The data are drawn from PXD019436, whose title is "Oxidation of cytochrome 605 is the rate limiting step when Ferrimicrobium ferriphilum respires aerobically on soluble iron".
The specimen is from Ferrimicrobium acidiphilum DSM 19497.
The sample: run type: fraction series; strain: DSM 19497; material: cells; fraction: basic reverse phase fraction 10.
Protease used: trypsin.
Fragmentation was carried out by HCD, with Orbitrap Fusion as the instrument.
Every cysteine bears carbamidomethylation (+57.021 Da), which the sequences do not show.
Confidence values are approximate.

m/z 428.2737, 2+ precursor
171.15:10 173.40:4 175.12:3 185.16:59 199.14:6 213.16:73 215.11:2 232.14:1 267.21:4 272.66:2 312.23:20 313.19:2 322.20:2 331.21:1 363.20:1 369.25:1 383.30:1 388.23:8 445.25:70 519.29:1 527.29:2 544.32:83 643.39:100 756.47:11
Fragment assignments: 175.12 -> y(1) +R, 232.14 -> y(2) +G, 331.21 -> y(3) +V, 388.23 -> y(4) +G, 445.25 -> y(5) +G, 544.32 -> y(6) +V, 272.66 -> y(6)^2+, 643.39 -> y(7) +V, 322.20 -> y(7)^2+, 756.47 -> y(8) +L, 213.16 -> b(2) +VL, 312.23 -> b(3) +V, 215.11 -> y(2)-NH3, 527.29 -> y(6)-NH3, 185.16 -> a(2), 171.15 -> internal VV-CO, 199.14 -> internal VV, 313.19 -> internal VVGG, 369.25 -> internal LVVG
Match: VLVVGGVGR
Reliability: 99%
PTMs: none
Calculated mass: 854.5338 Da
Mass error: -1.1 ppm
Matched intensity: 97%
Bonds covered: 8 of 8
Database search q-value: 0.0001
From protein: 1,2-epoxyphenylacetyl-CoA isomerase (paaG1, A0A0D8FU83)
Residues: 61-69
Species: Ferrimicrobium acidiphilum
Precursor neutral mass: 854.533 Da
Residues whose order the peaks leave open: none